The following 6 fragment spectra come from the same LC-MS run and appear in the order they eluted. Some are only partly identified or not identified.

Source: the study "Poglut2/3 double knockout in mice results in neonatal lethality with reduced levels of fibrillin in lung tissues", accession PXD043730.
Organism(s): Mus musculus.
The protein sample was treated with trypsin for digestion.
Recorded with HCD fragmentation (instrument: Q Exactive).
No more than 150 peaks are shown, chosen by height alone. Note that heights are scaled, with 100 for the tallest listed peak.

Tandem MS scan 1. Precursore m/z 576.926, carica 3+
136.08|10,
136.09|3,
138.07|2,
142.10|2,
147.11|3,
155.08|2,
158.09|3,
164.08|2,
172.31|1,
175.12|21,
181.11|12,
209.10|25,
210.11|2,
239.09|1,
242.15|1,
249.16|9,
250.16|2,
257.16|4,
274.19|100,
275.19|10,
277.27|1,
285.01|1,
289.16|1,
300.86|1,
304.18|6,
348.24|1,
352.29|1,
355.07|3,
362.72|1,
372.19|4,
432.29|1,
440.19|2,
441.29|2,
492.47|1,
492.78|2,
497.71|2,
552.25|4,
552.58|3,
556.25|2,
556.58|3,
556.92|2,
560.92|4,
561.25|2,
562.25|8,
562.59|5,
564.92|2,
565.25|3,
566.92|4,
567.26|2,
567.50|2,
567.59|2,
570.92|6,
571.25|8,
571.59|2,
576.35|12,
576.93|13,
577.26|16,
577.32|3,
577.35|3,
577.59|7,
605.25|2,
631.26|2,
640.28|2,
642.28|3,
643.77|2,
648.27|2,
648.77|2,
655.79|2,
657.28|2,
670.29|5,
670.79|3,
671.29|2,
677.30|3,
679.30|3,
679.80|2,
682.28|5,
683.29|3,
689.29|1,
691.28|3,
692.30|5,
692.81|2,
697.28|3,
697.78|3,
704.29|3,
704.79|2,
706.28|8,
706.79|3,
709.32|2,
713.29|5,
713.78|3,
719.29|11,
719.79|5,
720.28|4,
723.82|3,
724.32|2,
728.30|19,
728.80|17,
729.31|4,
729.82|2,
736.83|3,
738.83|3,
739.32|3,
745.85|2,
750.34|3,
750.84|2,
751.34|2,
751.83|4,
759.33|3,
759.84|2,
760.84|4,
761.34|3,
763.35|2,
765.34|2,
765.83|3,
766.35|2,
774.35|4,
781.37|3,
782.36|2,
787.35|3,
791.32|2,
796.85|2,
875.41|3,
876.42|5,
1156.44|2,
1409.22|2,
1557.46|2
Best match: no peptide assigned

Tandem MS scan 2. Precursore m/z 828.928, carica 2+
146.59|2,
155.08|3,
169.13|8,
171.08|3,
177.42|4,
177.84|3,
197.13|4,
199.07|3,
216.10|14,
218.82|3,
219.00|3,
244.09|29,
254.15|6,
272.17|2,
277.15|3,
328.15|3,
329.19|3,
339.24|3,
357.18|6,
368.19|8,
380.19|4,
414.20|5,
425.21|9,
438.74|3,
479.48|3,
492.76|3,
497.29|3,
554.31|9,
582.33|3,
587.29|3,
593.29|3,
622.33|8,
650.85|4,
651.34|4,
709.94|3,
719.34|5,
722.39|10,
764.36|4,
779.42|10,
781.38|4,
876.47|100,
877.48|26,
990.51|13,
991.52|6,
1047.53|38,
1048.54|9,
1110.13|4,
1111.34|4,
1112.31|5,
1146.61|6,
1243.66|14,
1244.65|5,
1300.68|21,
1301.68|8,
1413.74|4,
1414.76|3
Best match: [+57.0215]-GELGPVGNPGPAGPAGPR
ID confidence: 45%
Not ruled out: GE[+57.0215]LGPVGNPGPAGPAGPR (20%)
What each peak is (best match):
155.08: int. GP
169.13: int. PV-CO
197.13: int. PV
216.10: a2
244.09: b2
254.15: int. GPV
272.17: y2
329.19: y3
357.18: b3
368.19: int. PVGN
380.19: int. PGPAG
414.20: b4
438.74: y10++
497.29: y5
554.31: y6
622.33: y14++
650.85: y15++
651.34: y15++ 13C
722.39: y8
764.36: b8-NH3
779.42: y9
781.38: b8
876.47: y10
877.48: y10 13C
990.51: y11
991.52: y11 13C
1047.53: y12
1048.54: y12 13C
1146.61: y13
1243.66: y14
1300.68: y15
1301.68: y15 13C
1413.74: y16
1414.76: y16 13C

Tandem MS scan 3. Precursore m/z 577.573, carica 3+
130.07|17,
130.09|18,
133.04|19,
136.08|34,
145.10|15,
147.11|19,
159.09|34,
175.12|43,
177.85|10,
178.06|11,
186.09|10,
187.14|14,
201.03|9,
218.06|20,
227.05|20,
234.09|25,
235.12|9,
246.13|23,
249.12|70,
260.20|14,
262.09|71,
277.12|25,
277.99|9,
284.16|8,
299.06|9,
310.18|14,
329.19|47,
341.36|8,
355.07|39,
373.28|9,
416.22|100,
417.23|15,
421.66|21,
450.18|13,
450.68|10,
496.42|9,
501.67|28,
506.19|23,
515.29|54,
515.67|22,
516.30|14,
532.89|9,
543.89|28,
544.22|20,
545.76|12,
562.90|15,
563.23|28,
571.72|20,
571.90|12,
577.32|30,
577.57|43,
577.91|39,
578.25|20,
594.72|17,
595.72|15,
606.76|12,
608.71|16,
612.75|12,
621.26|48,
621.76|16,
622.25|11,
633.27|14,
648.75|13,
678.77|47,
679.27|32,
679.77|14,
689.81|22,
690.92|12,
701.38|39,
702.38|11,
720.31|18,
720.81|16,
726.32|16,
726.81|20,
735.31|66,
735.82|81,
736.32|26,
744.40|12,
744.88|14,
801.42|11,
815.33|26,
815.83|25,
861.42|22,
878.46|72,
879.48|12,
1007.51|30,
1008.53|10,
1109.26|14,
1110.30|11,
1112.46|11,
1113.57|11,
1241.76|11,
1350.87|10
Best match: TC[+57.0215]IDVNEC[+57.0215]WVSPGR, carrying a calcium ion in place of two protons (+37.947 Da) at an undetermined site
ID confidence: 90%
Organism: Mus musculus
What each peak is:
133.04: immonium C(cam)
159.09: immonium W
175.12: y1
234.09: a2
262.09: b2
284.16: int. VSP
329.19: y3
416.22: y4
417.23: y4 13C
506.19: y8-NH3++
515.29: y5
516.30: y5 13C
543.89: y13+++
544.22: y13+++ 13C
571.72: y9++
571.90: prec-NH3+++
577.57: prec+++
577.91: prec+++ 13C
578.25: prec+++ 13C2
612.75: y10-NH3++
621.26: y10++
621.76: y10++ 13C
678.77: y11++
679.27: y11++ 13C
679.77: y11++ 13C2
701.38: y6
702.38: y6 13C
726.32: y12-H2O++
726.81: y12-NH3++
735.31: y12++
735.82: y12++ 13C
736.32: y12++ 13C2
815.33: y13++
815.83: y13++ 13C
861.42: y7

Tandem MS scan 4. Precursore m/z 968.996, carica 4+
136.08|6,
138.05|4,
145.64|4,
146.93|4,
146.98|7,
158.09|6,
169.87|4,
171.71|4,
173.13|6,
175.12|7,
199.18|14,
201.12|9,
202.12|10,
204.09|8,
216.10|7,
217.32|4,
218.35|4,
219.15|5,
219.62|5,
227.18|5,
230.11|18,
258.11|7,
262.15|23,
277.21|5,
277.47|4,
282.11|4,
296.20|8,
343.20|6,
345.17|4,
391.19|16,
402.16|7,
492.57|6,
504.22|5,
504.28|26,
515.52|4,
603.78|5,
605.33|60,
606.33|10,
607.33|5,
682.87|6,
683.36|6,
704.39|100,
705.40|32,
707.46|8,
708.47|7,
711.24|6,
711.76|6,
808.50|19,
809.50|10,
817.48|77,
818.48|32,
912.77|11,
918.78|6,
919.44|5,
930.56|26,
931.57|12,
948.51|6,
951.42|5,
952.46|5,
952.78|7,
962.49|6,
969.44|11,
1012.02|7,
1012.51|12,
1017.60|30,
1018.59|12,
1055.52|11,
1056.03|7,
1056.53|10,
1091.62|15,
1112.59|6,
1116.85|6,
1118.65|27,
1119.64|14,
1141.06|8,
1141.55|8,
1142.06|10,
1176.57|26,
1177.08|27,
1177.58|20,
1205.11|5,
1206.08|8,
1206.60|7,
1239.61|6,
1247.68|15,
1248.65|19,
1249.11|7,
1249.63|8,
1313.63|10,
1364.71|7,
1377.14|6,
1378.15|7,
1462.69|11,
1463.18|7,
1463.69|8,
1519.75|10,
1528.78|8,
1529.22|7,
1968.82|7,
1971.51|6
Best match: LRIPQVTPADSGEYVC[+57.0215]HVSNGAGSQETSLIVTIESR with an M+2 precursor
ID confidence: 98%
Mods: carbamidomethylation on C16
Backbone bonds with an ion: 20 of 35
Organism: Mus musculus
What each peak is:
136.08: immonium Y
158.09: y1-NH3
173.13: int. VT-CO
175.12: y1
199.18: int. LI-CO
201.12: int. VT
216.10: int. SQ
227.18: int. LI
230.11: int. QE-CO
258.11: int. QE
262.15: y2
391.19: y3
402.16: int. GSQE
504.28: y4
605.33: y5
606.33: y5 13C
607.33: y5 13C2
682.87: b13++
704.39: y6
705.40: y6 13C
707.46: b6
808.50: b7
809.50: b7 13C
817.48: y7
818.48: y7 13C
930.56: y8
931.57: y8 13C
962.49: b17++
1012.02: b18++
1012.51: b18++ 13C
1017.60: y9
1055.52: b19++
1056.03: b19++ 13C
1056.53: b19++ 13C2
1091.62: b10
1118.65: y10
1119.64: y10 13C
1141.06: b21++
1141.55: b21++ 13C
1142.06: b21++ 13C2
1176.57: b22++
1177.08: b22++ 13C
1177.58: b22++ 13C2
1239.61: b24-H2O++
1247.68: y11
1364.71: b13
1377.14: b26++
1462.69: b28-NH3++
1463.18: b28-NH3++ 13C
1463.69: b28-NH3++ 13C2

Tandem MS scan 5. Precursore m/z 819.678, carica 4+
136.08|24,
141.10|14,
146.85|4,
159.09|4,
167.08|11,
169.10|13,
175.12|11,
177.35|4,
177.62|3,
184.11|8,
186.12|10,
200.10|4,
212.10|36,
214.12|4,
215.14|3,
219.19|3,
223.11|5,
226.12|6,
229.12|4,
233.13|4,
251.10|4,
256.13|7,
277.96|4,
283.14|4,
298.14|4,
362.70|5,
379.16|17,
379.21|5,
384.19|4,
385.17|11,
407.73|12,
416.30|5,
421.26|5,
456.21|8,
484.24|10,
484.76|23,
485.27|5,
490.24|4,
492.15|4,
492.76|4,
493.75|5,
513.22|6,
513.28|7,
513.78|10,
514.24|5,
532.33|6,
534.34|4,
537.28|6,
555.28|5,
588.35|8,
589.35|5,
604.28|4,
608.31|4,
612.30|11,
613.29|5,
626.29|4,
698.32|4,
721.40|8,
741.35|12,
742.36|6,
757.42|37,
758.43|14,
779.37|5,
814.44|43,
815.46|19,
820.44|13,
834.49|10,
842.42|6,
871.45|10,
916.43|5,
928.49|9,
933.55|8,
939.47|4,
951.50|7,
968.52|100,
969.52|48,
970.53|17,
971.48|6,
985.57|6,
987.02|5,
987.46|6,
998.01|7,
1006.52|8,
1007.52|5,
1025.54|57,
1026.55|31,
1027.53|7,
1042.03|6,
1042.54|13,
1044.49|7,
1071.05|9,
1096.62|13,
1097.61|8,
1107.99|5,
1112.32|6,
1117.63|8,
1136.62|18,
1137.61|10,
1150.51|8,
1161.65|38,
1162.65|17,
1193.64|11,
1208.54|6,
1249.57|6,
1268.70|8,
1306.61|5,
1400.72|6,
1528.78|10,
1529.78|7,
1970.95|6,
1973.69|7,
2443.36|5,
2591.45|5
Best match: APSAEVEMTAYVILAHVTAQPAPNPED[+57.0215]LKR
ID confidence: 30%
Not ruled out: [+57.0215]-APSAEVEMTAYVILAHVTAQPAPNPEDLKR (15%); APSAEVE[+57.0215]MTAYVILAHVTAQPAPNPEDLKR (10%); APSAEVEMTAYVILAHVTAQPAPNPEDLK[+57.0215]R (5%)
What each peak is (best match):
136.08: immonium Y
141.10: a2
169.10: b2
175.12: y1
256.13: b3
385.17: int. PSAE
407.73: y6++
416.30: y3
421.26: int. LAHV
456.21: b5
484.24: int. PSAEV
513.28: y8++
555.28: b6
588.35: y4
814.44: y6
842.42: b16++
928.49: y7
987.46: b10
1025.54: y8
1026.55: y8 13C
1042.03: b20++
1042.54: b20++ 13C
1136.62: y20-NH3++
1150.51: b11
1193.64: y10
1249.57: b12
1528.78: b15-H2O
1529.78: b15-H2O 13C
2443.36: y22-H2O

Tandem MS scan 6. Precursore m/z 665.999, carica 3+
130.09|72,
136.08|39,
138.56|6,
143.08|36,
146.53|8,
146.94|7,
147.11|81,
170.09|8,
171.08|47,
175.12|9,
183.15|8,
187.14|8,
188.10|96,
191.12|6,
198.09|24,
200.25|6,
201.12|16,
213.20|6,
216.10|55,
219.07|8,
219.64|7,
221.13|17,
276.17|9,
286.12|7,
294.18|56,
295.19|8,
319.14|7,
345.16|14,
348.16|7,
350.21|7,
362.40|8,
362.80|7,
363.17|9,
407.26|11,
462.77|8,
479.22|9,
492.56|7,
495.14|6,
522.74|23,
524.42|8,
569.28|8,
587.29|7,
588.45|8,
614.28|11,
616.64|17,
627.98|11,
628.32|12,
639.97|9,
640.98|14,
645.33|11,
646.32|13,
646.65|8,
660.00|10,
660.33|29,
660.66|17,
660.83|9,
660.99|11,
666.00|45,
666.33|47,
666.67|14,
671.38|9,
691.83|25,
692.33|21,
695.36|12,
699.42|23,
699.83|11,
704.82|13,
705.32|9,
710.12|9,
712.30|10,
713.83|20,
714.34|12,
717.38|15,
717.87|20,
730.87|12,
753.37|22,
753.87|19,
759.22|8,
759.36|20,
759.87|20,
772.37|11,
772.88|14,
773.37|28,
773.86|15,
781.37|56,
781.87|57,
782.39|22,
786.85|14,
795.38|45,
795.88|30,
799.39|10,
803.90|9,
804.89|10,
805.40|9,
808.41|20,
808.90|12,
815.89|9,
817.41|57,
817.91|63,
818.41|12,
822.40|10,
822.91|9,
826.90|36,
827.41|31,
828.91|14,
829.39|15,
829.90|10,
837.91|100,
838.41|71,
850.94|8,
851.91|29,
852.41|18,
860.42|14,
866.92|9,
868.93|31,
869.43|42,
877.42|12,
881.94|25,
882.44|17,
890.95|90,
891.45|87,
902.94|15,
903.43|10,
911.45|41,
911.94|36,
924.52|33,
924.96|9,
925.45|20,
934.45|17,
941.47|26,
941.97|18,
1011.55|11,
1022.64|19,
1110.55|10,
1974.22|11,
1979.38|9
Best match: NTFAEITGLSPGVTYLFK plus a calcium ion in place of two protons (+37.947 Da), site not determined
ID confidence: 90%
Organism: Mus musculus
What each peak is:
130.09: y1-NH3
136.08: immonium Y
147.11: y1
188.10: a2
198.09: b2-H2O
216.10: b2
276.17: y2-H2O
294.18: y2
295.19: y2 13C
345.16: b3-H2O
363.17: b3
407.26: y3
627.98: y17+++
628.32: y17+++ 13C
660.33: prec-NH3+++
660.66: prec-NH3+++ 13C
660.99: prec-NH3+++ 13C2
666.00: prec+++
666.33: prec+++ 13C
671.38: y5
772.88: y14-H2O++
808.41: y15-H2O++
817.41: y15++
817.91: y15++ 13C
818.41: y15++ 13C2
881.94: y16-H2O++
882.44: y16-H2O++ 13C
890.95: y16++
891.45: y16++ 13C
924.52: y8
941.47: y17++
941.97: y17++ 13C
1011.55: y9